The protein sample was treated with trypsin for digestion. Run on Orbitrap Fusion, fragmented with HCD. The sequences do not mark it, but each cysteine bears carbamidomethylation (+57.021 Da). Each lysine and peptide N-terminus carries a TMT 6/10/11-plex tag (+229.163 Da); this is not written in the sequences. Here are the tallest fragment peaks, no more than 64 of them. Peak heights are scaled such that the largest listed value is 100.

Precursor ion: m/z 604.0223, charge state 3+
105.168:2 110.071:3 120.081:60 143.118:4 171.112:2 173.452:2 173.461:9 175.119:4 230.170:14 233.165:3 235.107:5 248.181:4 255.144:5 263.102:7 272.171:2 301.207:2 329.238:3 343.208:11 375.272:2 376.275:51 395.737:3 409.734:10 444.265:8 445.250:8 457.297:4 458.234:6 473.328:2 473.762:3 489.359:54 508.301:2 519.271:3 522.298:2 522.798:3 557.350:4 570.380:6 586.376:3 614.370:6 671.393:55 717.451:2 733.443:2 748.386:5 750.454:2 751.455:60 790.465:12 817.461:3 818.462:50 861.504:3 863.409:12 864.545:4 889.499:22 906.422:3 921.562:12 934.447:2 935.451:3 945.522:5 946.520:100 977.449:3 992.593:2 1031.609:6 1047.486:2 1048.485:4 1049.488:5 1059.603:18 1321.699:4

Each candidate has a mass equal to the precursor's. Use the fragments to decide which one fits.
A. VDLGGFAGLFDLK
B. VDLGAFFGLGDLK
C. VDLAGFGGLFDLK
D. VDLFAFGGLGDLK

Choose A, VDLGGFAGLFDLK. Number of matched b and y ions: 16 for A, 7 for B, 12 for C and 6 for D.

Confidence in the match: 0.99
What each peak is: 376.275 [y1], 489.359 [y2], 751.455 [y4], 864.545 [y5], 921.562 [y6], 992.593 [y7], 329.238 [b1], 444.265 [b2], 557.350 [b3], 614.370 [b4], 671.393 [b5], 818.462 [b6], 889.499 [b7], 946.520 [b8], 1059.603 [b9], 1321.699 [b11], 586.376 [y3-H2O], 733.443 [y4-H2O], 790.465 [a6], 861.504 [a7], 1031.609 [a9], 143.118 [LG-CO internal], 171.112 [LG internal], 235.107 [FD-CO internal], 263.102 [FD internal], 120.081 [immonium F], 230.170 [cleaved tag]